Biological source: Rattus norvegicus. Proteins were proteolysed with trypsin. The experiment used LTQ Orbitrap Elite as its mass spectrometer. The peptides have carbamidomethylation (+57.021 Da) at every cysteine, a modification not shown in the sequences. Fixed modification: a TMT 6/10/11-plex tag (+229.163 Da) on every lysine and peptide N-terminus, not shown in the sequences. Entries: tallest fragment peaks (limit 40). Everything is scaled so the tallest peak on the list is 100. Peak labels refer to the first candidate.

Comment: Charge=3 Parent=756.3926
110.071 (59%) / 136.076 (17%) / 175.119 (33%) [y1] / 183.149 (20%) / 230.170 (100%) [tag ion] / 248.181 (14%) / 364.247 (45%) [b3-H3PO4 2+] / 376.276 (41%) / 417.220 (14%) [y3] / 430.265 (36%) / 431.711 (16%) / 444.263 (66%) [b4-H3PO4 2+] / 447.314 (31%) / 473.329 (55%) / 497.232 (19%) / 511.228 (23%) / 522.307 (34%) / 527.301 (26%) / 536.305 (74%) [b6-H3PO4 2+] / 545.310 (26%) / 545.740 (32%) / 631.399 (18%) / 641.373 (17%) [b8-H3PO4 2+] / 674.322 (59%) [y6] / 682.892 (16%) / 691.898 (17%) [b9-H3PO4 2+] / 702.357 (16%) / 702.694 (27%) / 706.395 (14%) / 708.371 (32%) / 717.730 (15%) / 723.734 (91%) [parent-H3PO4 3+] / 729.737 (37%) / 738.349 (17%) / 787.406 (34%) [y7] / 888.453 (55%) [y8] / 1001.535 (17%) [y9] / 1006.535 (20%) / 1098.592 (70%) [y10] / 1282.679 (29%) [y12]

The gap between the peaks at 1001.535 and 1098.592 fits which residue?
The residue mass of proline (P) is 97.053, which matches the gap of 97.057.

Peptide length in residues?
Its length is 16 residues.

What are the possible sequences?
KAS[Phospho]CPSPLTIGAENQR
Confidence: confident, 99%

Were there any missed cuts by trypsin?
1 found, after K1.

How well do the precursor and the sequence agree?
A theoretical m/z of 756.3922 puts the error at +0.6 ppm.